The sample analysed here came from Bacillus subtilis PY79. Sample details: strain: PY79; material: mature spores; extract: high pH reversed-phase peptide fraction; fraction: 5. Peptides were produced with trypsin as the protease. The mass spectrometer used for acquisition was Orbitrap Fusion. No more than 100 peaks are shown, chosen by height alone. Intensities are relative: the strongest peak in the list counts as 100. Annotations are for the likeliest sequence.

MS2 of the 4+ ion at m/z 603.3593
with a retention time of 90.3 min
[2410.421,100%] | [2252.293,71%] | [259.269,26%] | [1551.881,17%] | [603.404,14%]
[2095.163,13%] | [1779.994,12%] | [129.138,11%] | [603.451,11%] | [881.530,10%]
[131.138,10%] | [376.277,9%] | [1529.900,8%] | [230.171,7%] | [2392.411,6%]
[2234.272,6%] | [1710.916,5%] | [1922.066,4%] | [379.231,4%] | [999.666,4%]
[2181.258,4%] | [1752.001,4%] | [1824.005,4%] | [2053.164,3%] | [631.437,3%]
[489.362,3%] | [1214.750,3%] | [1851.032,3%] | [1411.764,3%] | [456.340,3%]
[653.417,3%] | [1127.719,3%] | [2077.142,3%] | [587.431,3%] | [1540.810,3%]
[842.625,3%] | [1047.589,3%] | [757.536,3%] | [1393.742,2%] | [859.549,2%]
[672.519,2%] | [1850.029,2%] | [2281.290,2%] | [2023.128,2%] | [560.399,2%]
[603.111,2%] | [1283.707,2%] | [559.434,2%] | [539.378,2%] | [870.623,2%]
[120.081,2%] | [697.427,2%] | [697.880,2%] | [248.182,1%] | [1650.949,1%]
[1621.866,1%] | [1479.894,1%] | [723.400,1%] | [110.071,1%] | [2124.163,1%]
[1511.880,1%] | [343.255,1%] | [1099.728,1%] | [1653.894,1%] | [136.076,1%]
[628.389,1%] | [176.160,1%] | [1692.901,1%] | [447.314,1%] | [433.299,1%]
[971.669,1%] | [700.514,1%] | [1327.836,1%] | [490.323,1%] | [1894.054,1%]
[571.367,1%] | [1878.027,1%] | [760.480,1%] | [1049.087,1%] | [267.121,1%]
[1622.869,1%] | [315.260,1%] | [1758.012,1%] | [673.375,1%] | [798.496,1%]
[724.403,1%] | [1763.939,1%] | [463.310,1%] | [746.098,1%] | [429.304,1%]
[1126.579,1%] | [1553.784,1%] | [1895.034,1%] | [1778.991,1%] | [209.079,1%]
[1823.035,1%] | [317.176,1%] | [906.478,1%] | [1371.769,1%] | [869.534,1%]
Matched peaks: [(129.138, "reporter ion"), (131.138, "reporter ion"), (230.171, "intact tag"), (376.277, "y1"), (489.362, "y2"), (559.434, "a1"), (560.399, "y3"), (587.431, "b1"), (631.437, "y4"), (672.519, "a2"), (697.880, "y11-NH3 2+"), (700.514, "b2"), (757.536, "b3"), (760.480, "y5"), (842.625, "a4"), (859.549, "y6"), (870.623, "b4"), (971.669, "a5"), (999.666, "b5"), (1099.728, "a6"), (1127.719, "b6"), (1214.750, "b7"), (1283.707, "y10"), (1327.836, "b8"), (1411.764, "y11"), (1540.810, "y12"), (1551.881, "b10"), (1650.949, "b11"), (1653.894, "y13"), (1692.901, "y14-H2O"), (1710.916, "y14"), (1752.001, "a12"), (1779.994, "b12"), (1823.035, "a13"), (1824.005, "y15"), (1851.032, "b13"), (1922.066, "b14"), (2410.421, "p")]
Candidate sequences: {"(tmt)-K(tmt)IGIEQSLSDVEAALK(tmt) and a sodium ion in place of a proton (+21.982 Da), position not fixed by the fragments": "probable, 90%"}
From protein: UPF0180 protein YkuS (ykuS, O34783)
Location: 4-19
Organism: Bacillus subtilis
Observed mass: 2409.408 Da